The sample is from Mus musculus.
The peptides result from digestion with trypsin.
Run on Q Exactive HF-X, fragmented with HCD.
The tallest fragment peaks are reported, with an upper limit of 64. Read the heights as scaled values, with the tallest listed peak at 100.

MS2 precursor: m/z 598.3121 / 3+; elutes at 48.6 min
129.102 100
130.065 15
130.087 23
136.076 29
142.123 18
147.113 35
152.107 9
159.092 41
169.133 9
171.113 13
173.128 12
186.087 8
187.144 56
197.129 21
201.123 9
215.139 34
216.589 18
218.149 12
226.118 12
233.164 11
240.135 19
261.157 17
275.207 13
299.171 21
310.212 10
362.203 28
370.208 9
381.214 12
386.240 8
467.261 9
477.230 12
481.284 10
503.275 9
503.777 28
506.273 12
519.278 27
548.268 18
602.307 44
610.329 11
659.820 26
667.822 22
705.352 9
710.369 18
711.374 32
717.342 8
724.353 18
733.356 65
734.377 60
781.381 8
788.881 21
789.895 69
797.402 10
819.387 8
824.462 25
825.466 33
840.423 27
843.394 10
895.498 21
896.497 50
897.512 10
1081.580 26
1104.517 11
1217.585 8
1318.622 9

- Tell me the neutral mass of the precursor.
  Evaluating 3 × (m/z − 1.00728) gives 1791.914 Da.

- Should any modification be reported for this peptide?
  The answer is no.

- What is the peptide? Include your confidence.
  LTIFDARQNSVADTNK
Match confidence: 99%
Lower-ranked matches: none close

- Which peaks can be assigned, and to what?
  y1-H2O = 129.102 | y14^2+ = 789.895 | y13^2+ = 733.356 | a2 = 187.144 | y11^2+ = 602.307 | y1 = 147.113 | b2 = 215.139 | y3 = 362.203 | y15^2+ = 840.423 | y12^2+ = 659.820 | y1-NH3 = 130.087 | b2-H2O = 197.129 | y5 = 548.268 | y13-H2O^2+ = 724.353 | y2 = 261.157 | y4 = 477.230 | b3-H2O = 310.212 | y14-NH3^2+ = 781.381 | y7-NH3 = 717.342
Likely co-fragmented peptide: LGQALTEVYAK [z=2] - b2 = 171.113 | y2 = 218.149 | b3 = 299.171 | b4 = 370.208 | y3 = 381.214 | y6 = 710.369